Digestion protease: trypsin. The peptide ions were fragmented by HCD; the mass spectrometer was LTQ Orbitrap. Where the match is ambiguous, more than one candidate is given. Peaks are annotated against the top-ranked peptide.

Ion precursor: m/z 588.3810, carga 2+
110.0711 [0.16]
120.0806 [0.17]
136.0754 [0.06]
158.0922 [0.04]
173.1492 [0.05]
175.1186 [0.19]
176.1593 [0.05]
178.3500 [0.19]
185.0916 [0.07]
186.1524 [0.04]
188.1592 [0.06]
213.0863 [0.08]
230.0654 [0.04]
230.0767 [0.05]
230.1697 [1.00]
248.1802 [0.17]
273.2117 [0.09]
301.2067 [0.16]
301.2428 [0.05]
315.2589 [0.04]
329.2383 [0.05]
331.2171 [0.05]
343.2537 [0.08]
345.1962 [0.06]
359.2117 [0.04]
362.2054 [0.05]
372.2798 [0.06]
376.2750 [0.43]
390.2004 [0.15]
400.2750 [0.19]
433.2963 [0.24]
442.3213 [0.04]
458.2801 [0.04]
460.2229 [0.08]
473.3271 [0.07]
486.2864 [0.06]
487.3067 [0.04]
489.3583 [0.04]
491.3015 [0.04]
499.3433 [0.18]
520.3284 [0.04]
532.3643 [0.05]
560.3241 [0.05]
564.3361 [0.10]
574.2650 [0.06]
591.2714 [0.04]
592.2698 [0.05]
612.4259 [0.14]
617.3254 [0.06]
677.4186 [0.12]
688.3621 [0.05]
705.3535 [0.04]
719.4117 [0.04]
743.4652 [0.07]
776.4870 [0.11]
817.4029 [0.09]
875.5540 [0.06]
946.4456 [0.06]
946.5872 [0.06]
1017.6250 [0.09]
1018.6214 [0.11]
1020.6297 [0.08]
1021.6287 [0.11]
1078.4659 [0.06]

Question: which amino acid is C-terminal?
Residue: lysine (K).

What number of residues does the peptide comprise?
A total of 7 residues.

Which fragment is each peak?
376.2750,y1 +K[+229.1629]
433.2963,y2 +G
564.3361,y3 +M
677.4186,y4 +L
776.4870,y5 +V
875.5540,y6 +V
301.2067,b1 +[+229.1629]-A
400.2750,b2 +V
499.3433,b3 +V
612.4259,b4 +L
743.4652,b5 +M
273.2117,a1
372.2798,a2
230.1697,cleaved tag

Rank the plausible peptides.
[+229.1629]-AVVLMGK[+229.1629] (0.99)